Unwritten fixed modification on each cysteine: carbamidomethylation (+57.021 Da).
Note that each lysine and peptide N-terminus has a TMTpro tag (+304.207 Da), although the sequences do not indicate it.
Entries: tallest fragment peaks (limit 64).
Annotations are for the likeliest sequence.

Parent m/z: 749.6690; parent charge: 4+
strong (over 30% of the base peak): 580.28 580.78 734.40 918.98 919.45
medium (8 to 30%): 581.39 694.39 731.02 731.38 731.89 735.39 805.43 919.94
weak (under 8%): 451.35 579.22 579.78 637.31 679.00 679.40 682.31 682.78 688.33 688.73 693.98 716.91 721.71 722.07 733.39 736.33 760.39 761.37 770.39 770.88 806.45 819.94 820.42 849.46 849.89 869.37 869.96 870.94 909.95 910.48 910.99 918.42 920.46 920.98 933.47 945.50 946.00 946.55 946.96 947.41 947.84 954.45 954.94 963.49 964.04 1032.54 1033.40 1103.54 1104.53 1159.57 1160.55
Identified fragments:
451.35,y1+ +K
580.28,y2+ +E
637.31,y3+ +G
734.40,y4+ +P
805.43,y5+ +A
933.47,y6+ +Q
918.98,y15++
694.39,y17+++ +QD
760.39,b4+
1159.57,b7+ +RQD
963.49,b15++
731.02,b17+++ +HQ
580.78,y14+++ or b7++
735.39,y4+ M+1
806.45,y5+ M+1
1160.55,b7+ M+1
Peptide call: NILDRQDPPSVVVTSHQAPGEK (0.99)
Precursor error: +2.8 ppm; Share of listed intensity explained: 57%; Backbone bonds with an ion: 10 of 21; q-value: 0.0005; Order not shown by the fragments: N1-D4, Q6-D7, P8-S15

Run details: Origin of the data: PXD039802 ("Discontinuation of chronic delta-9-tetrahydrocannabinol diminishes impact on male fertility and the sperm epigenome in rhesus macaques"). The sample comes from Macaca mulatta. Conditions of this sample: run type: fraction series; material: seminal fluid; mixed conditions: pre-THC, moderate THC, heavy THC and post-discontinuation samples plus pooled reference. Protease used: trypsin. The spectra were recorded on Orbitrap Fusion. MS2 resolution: low (0.5 m/z tolerance).